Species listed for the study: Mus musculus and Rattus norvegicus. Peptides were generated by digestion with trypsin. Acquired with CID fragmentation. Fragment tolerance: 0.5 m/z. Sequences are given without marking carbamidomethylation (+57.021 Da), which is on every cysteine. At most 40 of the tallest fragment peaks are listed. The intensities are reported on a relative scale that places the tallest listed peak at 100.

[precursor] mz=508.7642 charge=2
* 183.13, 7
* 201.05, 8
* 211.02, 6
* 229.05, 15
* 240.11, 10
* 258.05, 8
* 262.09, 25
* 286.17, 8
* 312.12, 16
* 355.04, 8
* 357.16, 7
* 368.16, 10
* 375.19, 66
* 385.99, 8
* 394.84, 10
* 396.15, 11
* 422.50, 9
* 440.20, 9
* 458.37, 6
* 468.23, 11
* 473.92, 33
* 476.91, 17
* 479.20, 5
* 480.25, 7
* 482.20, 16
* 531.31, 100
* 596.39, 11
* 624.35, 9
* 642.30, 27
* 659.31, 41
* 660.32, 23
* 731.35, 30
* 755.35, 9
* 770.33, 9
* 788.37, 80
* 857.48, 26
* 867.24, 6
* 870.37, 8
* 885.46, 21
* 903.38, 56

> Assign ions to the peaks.
262.09 y2 | 375.19 y3 | 531.31 y5 | 659.31 y6 | 788.37 y7 | 394.84 y7++ | 903.38 y8 | 229.05 b2 | 642.30 b6 | 755.35 b7 | 870.37 b8 | 357.16 y3-H2O | 770.33 y7-H2O | 885.46 y8-H2O | 211.02 b2-H2O | 468.23 b4-H2O | 624.35 b6-H2O | 201.05 a2 | 660.32 y6 iso1

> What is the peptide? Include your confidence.
LS(fo)EQGVLDK (fairly confident, 90%)

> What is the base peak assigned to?
m/z 531.31, ion y5, the last 5 residues (GVLDK), charge 1+.

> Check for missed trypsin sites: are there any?
No missed cleavages.